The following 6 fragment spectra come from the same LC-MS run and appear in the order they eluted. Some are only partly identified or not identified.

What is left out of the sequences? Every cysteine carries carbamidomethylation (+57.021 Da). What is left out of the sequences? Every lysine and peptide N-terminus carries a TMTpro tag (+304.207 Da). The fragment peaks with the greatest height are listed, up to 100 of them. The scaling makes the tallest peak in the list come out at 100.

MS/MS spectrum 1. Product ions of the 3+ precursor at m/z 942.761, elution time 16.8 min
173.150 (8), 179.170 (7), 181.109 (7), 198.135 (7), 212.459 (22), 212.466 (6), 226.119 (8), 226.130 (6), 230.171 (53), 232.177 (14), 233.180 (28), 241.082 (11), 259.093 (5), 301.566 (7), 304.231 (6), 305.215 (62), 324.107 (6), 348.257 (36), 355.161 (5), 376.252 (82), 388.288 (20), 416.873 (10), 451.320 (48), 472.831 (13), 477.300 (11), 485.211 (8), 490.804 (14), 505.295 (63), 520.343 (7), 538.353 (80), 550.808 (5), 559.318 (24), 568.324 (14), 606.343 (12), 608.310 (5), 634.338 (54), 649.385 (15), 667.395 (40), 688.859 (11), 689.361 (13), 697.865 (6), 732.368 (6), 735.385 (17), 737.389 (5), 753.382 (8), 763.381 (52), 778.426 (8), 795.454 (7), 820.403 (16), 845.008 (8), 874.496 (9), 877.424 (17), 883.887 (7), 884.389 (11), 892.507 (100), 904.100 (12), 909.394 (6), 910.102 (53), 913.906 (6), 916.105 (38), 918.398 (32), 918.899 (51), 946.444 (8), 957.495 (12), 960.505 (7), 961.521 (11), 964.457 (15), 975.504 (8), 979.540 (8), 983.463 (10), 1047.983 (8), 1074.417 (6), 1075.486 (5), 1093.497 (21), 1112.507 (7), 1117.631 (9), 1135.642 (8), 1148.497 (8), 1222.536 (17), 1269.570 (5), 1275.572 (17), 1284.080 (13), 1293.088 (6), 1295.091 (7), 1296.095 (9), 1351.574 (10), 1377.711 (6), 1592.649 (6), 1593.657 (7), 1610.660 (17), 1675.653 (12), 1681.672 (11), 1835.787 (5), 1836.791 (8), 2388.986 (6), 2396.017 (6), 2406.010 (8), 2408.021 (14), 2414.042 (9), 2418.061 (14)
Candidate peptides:
- AEEEGGSEEEGSDRS[+79.9663]PQESK with an M+1 precursor, 98%
Formula: C98[13C]14H180N27[15N]4O51P
Bond coverage: 17 of 19
Neutral mass: 2825.261 Da (M+1 peak)
Peak labels:
451.320	y1+
538.353	y2+
667.395	y3+
795.454	y4+
892.507	y5+
608.310	y7++
376.252	b1+
505.295	b2+
634.338	b3+
763.381	b4+
820.403	b5+
877.424	b6+
964.457	b7+
1093.497	b8+
1222.536	b9+
1351.574	b10+
1610.660	b13+
883.887	b14++
520.343	y2-H2O+
649.385	y3-H2O+
778.426	y4-NH3+
874.496	y5-H2O+
961.521	y6-H3PO4+
1117.631	y7-H3PO4+
559.318	y7-H3PO4++
688.859	y10-H3PO4++
753.382	y11-H3PO4++
946.444	b7-H2O+
1075.486	b8-H2O+
1592.649	b13-H2O+
1835.787	b15-H3PO4+
918.398	b15-H3PO4++
348.257	a1+
477.300	a2+
606.343	a3+
735.385	a4+
226.119	int PQ
241.082	int EE-H2O
259.093	int EE
324.107	int RS[+79.9663]
355.161	int PQE
305.215	whole tag
689.361	y10-H3PO4++ 13C
884.389	b14++ 13C
918.899	b15-H3PO4++ 13C
1593.657	b13-H2O+ 13C
1836.791	b15-H3PO4+ 13C

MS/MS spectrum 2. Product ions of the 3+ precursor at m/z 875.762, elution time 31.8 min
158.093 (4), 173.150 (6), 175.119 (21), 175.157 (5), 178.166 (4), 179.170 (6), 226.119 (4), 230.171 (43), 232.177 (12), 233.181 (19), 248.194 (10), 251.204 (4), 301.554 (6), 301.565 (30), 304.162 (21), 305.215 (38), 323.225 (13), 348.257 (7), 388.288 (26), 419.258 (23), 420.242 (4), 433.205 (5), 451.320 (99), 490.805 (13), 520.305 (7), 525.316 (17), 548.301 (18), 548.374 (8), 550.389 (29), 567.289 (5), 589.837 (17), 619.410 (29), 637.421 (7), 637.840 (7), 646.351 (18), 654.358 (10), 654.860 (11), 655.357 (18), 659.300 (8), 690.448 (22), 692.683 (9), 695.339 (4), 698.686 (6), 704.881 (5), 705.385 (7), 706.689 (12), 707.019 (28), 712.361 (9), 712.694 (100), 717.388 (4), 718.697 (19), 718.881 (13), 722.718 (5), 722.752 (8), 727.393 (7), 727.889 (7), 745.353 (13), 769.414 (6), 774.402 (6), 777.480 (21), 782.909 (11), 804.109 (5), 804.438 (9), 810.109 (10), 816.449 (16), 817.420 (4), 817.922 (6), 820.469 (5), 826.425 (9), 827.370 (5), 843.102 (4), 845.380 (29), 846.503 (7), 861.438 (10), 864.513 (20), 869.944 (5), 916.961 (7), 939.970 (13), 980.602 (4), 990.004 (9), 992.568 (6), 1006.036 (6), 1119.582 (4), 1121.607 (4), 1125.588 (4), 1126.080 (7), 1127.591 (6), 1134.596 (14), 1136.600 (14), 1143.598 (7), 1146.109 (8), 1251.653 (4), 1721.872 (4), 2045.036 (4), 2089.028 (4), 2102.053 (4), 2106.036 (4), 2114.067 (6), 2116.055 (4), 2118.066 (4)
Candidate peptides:
- NEKS[+79.9663]EEEQSSAS[+79.9663]VK with an M+1 precursor, 90%
Formula: C85[13C]21H179N21[15N]6O44P2
Bond coverage: 6 of 13
Neutral mass: 2624.264 Da (M+1 peak)
Peak labels:
451.320	y1+
550.389	y2+
717.388	y3+
419.258	b1+
548.301	b2+
980.602	b3+
490.805	b3++
619.410	y3-H3PO4+
690.448	y4-H3PO4+
777.480	y5-H3PO4+
864.513	y6-H3PO4+
992.568	y7-H3PO4+
1121.607	y8-H3PO4+
990.004	y12-H3PO4++
525.316	b4-H3PO4++
589.837	b5-H3PO4++
654.358	b6-H3PO4++
718.881	b7-H3PO4++
782.909	b8-H3PO4++
826.425	b9-H3PO4++
869.944	b10-H3PO4++
520.305	a2+
305.215	whole tag
654.860	b6-H3PO4++ 13C

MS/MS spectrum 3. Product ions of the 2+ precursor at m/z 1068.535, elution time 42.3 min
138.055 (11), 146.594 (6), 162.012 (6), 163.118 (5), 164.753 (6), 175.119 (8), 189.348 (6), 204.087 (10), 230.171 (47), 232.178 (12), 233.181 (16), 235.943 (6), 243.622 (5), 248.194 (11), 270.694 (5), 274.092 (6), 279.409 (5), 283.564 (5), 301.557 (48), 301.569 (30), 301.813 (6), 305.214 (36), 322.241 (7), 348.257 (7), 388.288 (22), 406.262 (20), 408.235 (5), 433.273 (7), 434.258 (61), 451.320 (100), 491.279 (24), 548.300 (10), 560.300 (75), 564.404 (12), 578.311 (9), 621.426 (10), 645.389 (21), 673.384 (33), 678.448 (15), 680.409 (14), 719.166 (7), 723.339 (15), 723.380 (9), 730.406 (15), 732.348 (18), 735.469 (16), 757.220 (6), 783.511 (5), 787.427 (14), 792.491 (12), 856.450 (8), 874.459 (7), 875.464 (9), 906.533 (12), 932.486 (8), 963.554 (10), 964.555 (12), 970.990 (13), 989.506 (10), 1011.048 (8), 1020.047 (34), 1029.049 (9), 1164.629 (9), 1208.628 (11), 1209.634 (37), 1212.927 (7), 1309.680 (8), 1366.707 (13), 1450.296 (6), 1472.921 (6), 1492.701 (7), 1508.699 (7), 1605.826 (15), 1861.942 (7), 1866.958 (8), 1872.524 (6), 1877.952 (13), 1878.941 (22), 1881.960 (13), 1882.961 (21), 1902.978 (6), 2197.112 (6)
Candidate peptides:
- EGS[+79.9663]IGGSGGSGGGGGGGLK, 80%
- EGSIGGS[+79.9663]GGSGGGGGGGLK, 20%
These differ only in where the modification sits.
Neutral mass: 2135.055 Da
Peak labels, assuming the first:
451.320	y1+
564.404	y2+
621.426	y3+
678.448	y4+
735.469	y5+
792.491	y6+
906.533	y8+
963.554	y9+
1164.629	y12+
434.258	b1+
491.279	b2+
560.300	b3-H3PO4+
673.384	b4-H3PO4+
730.406	b5-H3PO4+
787.427	b6-H3PO4+
874.459	b7-H3PO4+
406.262	a1+
305.214	whole tag
964.555	y9+ 13C

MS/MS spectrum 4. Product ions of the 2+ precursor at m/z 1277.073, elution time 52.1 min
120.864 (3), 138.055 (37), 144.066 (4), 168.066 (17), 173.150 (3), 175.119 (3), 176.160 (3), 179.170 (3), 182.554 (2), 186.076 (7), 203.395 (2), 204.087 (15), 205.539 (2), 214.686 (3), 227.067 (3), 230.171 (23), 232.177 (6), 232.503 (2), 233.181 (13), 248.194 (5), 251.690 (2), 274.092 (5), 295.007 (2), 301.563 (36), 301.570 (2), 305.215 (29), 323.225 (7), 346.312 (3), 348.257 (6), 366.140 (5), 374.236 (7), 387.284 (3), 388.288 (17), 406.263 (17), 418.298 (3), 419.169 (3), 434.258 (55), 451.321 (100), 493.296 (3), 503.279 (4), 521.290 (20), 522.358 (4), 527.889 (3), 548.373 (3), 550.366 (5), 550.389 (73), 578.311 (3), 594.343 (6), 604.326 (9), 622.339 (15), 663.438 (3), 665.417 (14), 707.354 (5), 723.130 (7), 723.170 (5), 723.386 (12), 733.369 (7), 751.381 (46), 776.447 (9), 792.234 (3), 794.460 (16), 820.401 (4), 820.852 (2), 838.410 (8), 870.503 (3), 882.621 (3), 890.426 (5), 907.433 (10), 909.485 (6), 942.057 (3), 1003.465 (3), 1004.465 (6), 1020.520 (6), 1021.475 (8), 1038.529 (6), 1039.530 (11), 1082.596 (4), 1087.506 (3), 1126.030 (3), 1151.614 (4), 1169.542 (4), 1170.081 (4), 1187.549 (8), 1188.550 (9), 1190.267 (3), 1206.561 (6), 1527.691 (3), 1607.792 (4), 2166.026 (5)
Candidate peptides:
- ESTESS[+79.9663]NT[+79.9663]TIEDEDVK with an M+1 precursor, 45%
- ESTESS[+79.9663]NTT[+79.9663]IEDEDVK with an M+1 precursor, 40%
- ESTESSNT[+79.9663]T[+79.9663]IEDEDVK with an M+1 precursor, 10%
These differ only in where the modification sits.
Neutral mass: 2552.131 Da (M+1 peak)
Peak labels, assuming the first:
451.321	y1+
550.389	y2+
665.417	y3+
794.460	y4+
909.485	y5+
1038.529	y6+
1151.614	y7+
434.258	b1+
521.290	b2+
622.339	b3+
751.381	b4+
838.410	b5+
776.447	y4-H2O+
1020.520	y6-H2O+
503.279	b2-H2O+
604.326	b3-H2O+
733.369	b4-H2O+
820.401	b5-H2O+
907.433	b6-H3PO4+
1021.475	b7-H3PO4+
406.263	a1+
493.296	a2+
594.343	a3+
723.386	a4+
305.215	whole tag
1039.530	y6+ 13C

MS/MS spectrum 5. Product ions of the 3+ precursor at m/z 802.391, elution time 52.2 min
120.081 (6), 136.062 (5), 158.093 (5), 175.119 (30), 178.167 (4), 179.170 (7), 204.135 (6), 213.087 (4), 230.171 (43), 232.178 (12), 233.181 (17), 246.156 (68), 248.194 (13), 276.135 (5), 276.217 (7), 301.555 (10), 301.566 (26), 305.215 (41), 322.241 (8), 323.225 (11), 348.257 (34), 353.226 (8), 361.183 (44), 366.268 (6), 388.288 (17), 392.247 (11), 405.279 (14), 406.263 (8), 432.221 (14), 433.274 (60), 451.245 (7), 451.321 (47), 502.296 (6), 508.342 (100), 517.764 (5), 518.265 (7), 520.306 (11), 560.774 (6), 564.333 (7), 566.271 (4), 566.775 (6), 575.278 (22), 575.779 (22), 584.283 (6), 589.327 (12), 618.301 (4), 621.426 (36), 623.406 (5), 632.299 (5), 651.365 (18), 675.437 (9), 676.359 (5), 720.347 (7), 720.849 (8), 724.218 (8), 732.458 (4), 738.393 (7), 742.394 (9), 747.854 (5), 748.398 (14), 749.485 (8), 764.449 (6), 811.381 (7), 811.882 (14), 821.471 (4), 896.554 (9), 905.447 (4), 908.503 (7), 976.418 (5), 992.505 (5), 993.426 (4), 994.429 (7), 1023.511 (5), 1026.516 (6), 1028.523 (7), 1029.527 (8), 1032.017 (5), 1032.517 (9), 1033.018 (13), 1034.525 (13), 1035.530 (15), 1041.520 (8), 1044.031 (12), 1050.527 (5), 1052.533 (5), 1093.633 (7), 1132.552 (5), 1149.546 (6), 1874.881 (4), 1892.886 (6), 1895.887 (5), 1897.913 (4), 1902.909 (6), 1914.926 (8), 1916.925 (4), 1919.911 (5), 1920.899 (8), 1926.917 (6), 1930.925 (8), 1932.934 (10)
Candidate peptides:
- QSS[+79.9663]SSRDDNM[+15.9949]FQIGK with an M+1 precursor, 55%
- QSSS[+79.9663]SRDDNM[+15.9949]FQIGK with an M+1 precursor, 20%
- QSSSS[+79.9663]RDDNM[+15.9949]FQIGK with an M+1 precursor, 15%
These differ only in where the modification sits.
Neutral mass: 2404.151 Da (M+1 peak)
Peak labels, assuming the first:
451.321	y1+
508.342	y2+
621.426	y3+
749.485	y4+
896.554	y5+
433.274	b1+
520.306	b2+
732.458	y4-NH3+
1093.633	y7-CH4SO+
502.296	b2-H2O+
589.327	b3-H3PO4+
676.359	b4-H3PO4+
1034.525	b7-H3PO4+
517.764	b7-H3PO4++
1149.546	b8-H3PO4+
575.278	b8-H3PO4++
632.299	b9-H3PO4++
405.279	a1+
120.081	Imm-F
305.215	whole tag
518.265	b7-H3PO4++ 13C
575.779	b8-H3PO4++ 13C
1035.530	b7-H3PO4+ 13C

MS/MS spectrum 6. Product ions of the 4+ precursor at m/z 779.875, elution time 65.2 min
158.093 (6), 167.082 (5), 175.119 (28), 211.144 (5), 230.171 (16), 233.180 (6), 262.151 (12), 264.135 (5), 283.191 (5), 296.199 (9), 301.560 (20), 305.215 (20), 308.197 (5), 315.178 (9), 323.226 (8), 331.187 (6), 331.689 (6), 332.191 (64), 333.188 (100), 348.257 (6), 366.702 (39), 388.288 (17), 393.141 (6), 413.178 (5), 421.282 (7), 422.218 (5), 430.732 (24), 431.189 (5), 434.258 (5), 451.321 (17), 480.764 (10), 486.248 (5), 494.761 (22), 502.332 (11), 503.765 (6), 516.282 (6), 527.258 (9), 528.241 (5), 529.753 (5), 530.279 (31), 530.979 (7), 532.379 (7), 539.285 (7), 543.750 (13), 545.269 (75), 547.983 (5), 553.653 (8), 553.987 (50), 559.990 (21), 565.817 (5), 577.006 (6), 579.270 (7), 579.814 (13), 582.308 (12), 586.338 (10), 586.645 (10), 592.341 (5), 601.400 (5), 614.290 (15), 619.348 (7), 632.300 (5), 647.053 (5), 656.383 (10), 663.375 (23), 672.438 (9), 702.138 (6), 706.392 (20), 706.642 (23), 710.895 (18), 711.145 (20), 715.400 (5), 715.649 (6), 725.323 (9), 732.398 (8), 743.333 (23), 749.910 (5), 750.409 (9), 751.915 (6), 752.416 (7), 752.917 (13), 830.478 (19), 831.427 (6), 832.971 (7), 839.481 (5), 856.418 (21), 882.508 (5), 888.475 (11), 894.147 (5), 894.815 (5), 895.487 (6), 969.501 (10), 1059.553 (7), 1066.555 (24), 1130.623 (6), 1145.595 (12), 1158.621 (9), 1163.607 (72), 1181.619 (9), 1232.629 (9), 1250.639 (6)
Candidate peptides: no peptide assigned
Neutral mass: 3115.471 Da

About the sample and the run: Source organism: Mus musculus. Conditions of this sample: material: brain. The peptides come from proteins digested with trypsin. Fragment spectra were generated by HCD and measured on Q Exactive HF.